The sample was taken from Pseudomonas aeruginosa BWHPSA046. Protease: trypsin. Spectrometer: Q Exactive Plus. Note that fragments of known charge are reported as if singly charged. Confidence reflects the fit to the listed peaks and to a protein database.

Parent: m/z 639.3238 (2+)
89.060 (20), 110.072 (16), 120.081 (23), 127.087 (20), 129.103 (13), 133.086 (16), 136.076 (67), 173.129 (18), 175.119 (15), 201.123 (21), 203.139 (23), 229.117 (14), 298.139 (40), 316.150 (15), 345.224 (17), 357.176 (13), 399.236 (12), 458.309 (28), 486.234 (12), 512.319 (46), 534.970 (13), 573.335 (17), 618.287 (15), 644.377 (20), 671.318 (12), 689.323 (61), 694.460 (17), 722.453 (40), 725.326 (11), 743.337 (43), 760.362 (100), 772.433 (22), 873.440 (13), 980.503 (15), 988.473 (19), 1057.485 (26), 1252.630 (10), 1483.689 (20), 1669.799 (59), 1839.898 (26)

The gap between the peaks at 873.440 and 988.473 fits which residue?
The peaks are 115.033 apart, matching aspartate (D) with residue mass 115.027.

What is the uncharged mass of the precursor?
1276.633 Da, which is the difference m/z − 1.00728 multiplied by 2.

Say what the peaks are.
120.08 [F immonium], 203.14 [y2], 298.14 [internal IDS-H2O], 316.15 [internal IDS], 357.18 [b4], 486.23 [b5-H2O], 618.29 [b6], 671.32 [b7-H2O], 689.32 [b7], 743.34 [b8-NH3], 760.36 [b8], 873.44 [b9], 988.47 [b10], 1057.49 [b11-H2O]

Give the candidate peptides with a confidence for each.
PSATFNAAIDSLA (almost certain)

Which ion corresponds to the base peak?
The peak at m/z 760.362 is the ion b8, which here means the first 8 residues (PSATFNAA), charge 1+.

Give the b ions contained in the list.
b4, b6, b7, b8, b9 and b10.

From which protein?
Isocitrate dehydrogenase [NADP] (icd_2, A0A0F7QRI5), residues 729 to 741 (shared; other genes: 7).